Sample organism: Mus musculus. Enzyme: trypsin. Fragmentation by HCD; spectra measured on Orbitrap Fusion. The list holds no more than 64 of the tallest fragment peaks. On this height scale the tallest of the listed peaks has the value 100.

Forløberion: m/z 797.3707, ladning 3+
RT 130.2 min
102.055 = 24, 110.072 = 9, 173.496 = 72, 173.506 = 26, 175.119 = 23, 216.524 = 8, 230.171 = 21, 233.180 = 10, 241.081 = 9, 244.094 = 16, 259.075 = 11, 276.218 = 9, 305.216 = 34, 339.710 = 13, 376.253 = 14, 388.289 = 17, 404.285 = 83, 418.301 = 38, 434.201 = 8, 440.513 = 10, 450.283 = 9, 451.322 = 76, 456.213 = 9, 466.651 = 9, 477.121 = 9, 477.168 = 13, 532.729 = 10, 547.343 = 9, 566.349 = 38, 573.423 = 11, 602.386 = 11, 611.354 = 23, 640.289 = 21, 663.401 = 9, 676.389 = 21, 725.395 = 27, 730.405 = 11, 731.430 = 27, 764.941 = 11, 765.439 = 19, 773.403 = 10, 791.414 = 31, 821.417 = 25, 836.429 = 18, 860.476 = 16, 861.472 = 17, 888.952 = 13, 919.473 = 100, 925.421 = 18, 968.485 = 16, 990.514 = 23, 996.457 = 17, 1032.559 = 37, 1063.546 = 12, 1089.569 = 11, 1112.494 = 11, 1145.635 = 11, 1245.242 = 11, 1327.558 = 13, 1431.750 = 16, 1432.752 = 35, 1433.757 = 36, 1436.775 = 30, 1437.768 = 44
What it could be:
1. (tmtpro)-LNEC(cam)LEGNC(cam)AEGVGMNYR [90%]
Mods: a TMTpro tag on the N-terminus, carbamidomethylation on C4 and carbamidomethylation on C9 | Molecular formula: C91[13C]7H157N27[15N]2O34S3 | Calculated mass: 2389.0785 Da | Error: +4.9 ppm | Backbone bonds with an ion: 7 of 17 | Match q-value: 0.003 | Species: Bos taurus | Order not shown by the fragments: N2-C4, L5-E6, G7-C9, E11-V13, G14-Y17
Peaks accounted for: 102.06 = immonium E; 175.12 = y1+; 305.22 = cleaved tag; 418.30 = b1+; 640.29 = y5+; 821.42 = b4+; 925.42 = y8+; 996.46 = y9+; 1063.55 = b6+; 1327.56 = y12+